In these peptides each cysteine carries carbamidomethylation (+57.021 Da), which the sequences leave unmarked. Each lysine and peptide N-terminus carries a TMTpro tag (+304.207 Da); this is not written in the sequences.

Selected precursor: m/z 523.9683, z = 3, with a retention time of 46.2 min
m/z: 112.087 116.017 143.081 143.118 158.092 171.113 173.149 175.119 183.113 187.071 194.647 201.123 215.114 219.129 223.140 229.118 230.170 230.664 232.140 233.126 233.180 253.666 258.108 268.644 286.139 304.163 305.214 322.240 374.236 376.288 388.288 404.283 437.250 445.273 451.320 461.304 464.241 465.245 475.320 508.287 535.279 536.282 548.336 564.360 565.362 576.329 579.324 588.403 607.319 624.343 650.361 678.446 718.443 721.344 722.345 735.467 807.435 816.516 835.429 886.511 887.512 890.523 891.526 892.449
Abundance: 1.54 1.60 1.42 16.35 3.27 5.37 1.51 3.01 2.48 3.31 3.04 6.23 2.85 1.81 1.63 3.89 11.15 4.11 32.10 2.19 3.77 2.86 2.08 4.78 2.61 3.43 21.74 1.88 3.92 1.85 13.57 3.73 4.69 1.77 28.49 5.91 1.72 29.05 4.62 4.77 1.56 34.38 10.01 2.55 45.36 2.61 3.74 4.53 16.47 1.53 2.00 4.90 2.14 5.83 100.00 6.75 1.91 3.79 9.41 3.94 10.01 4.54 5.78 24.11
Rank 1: CAADLGLNK
Confidence: 99%
Alternative assignments: none
Modified residues: only the fixed ones
Elemental formula: C55[13C]14H118N14[15N]4O20S
Calculated mass: 1568.8842 Da
Share of listed intensity explained: 69%
Neutral mass: 1568.883 Da
Peak assignments: {"int AA": 143.081, "int LG-CO": 143.118, "int LG": 171.113, "int AD": 187.071, "int DL-CO": 201.123, "int DL": 229.118, "int AAD": 258.108, "int DLG": 286.139, "whole tag": 305.214, "a1": 437.250, "y1": 451.320, "b1": 465.245, "a2": 508.287, "b2": 536.282, "y2-NH3": 548.336, "y2": 565.362, "a3": 579.324, "b3": 607.319, "y3": 678.446, "y4-NH3": 718.443, "b4": 722.345, "y4": 735.467, "a5": 807.435, "b5": 835.429, "b6": 892.449}

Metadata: The sample comes from Homo sapiens. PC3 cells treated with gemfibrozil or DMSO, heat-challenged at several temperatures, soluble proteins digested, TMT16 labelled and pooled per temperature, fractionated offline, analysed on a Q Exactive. Sample conditions: strain: PC3; fraction: 12. Peptides were generated by digestion with trypsin. Run on Q Exactive, fragmented with HCD.